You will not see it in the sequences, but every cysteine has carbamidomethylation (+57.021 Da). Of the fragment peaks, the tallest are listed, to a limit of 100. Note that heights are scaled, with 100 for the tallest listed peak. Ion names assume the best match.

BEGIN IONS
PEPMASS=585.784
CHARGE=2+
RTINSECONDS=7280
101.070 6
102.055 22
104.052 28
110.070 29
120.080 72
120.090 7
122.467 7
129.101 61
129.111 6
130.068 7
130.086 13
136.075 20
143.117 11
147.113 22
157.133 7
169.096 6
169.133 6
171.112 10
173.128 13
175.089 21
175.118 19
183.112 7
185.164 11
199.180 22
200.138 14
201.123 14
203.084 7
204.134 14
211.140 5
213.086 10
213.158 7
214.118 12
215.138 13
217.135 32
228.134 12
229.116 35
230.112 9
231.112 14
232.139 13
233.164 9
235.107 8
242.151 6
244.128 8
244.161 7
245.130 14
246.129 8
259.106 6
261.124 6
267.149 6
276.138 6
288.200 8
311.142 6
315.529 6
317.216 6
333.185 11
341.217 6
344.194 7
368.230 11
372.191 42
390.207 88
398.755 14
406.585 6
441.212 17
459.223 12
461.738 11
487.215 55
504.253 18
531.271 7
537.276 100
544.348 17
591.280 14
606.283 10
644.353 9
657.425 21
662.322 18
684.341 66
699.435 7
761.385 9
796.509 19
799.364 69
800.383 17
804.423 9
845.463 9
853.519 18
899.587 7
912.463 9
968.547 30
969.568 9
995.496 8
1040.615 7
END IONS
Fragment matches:
ion	m/z
y(1) +R	175.118
y(2) +G	232.139
y(3) +T	333.185
y(4) +G	390.207
y(5) +F	537.276
y(6) +F	684.341
y(7) +D	799.364
y(8) +L	912.463
b(2) +(-17.03)-QF	259.106
b(3) +L	372.191
b(4) +D	487.215
a(2)	231.112
a(3)	344.194
a(4)	459.223
immonium Q	101.070
immonium F	120.080
immonium R	129.111
Assignment: (-17.03)-QFLDFFGTGR (99%)
PTMs: cyclisation to pyroglutamate on the N-terminus | Formula: C56H75N13O15 | Theoretical neutral mass: 1169.5506 Da | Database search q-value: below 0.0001 | Neutral mass: 1169.553 Da

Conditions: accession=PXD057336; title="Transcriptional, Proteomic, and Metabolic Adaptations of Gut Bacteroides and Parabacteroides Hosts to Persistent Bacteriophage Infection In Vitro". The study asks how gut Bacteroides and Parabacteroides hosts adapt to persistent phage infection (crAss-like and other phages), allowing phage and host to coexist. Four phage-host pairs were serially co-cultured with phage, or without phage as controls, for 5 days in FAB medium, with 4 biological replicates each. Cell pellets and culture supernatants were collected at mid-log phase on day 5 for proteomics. The proteins were cleaved with trypsin. Acquisition details: instrument Orbitrap Exploris 480, fragmentation HCD.